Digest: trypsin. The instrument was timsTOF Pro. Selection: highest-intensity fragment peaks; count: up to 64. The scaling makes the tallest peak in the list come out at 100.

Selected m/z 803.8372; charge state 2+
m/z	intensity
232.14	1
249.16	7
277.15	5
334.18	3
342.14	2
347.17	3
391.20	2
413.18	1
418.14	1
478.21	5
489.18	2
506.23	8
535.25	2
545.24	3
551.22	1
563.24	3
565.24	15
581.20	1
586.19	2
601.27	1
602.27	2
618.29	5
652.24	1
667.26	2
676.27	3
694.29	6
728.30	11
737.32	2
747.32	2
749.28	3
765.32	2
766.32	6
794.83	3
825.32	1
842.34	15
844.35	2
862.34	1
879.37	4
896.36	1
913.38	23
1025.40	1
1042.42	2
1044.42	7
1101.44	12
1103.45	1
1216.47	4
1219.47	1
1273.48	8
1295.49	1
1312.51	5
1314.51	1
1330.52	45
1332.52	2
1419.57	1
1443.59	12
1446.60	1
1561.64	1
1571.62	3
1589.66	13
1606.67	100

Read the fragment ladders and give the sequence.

With m/z 803.8372 and charge 2+, the precursor has a neutral mass of 1605.660 Da.

Here is the y series, read from the C-terminus and starting from water plus a proton (19.018):
y2 232.14: +213.12 = tentatively G + R, or N + V, order unknown
y3 347.17: +115.03 = D
y4 478.21: +131.04 = M
y5 565.24: +87.03 = S
y6 728.30: +163.06 = Y
y7 842.34: +114.04 = N
y8 913.38: +71.04 = A
y9 1044.42: +131.04 = M
y10 1101.44: +57.02 = G
y11 1216.47: +115.03 = D
y12 1273.48: +57.01 = G
y13 1330.52: +57.04 = G
y14 1443.59: +113.07 = L/I
What remains between the final y ion and the whole peptide (MH+)? 163.08 = Y

b series from the N-terminal end, starting value H+ (1.007):
b2 277.15: +276.14 = tentatively L/I + Y, order unknown
b3 334.18: +57.03 = G
b4 391.20: +57.02 = G
b5 506.23: +115.03 = D
b6 563.24: +57.01 = G
b7 694.29: +131.05 = M
b8 765.32: +71.03 = A
b9 879.37: +114.05 = N
b10 1042.42: +163.05 = Y

Result: YLGGDGMANYSMD(213.12 Da), incomplete where a mass is shown. Any L could be I.

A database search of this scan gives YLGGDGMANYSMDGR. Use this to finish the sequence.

213.12: GR, 213.123 by calculation
Total: 1605.655 Da calculated, 1605.660 Da from the precursor.

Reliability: 99%
Fragment matches: {"232.14": "y2", "249.16": "a2", "277.15": "b2", "334.18": "b3", "347.17": "y3", "391.20": "b4", "478.21": "y4", "506.23": "b5", "535.25": "a6", "545.24": "b6-H2O", "551.22": "y10++", "563.24": "b6", "565.24": "y5", "676.27": "b7-H2O", "694.29": "b7", "728.30": "y6", "747.32": "b8-H2O", "765.32": "b8", "794.83": "precursor-H2O++", "825.32": "y7-NH3", "842.34": "y7", "862.34": "b9-NH3", "879.37": "b9", "896.36": "y8-NH3", "913.38": "y8", "1025.40": "b10-NH3", "1042.42": "b10", "1044.42": "y9", "1101.44": "y10", "1216.47": "y11", "1273.48": "y12", "1312.51": "y13-H2O", "1330.52": "y13", "1443.59": "y14", "1606.67": "precursor"}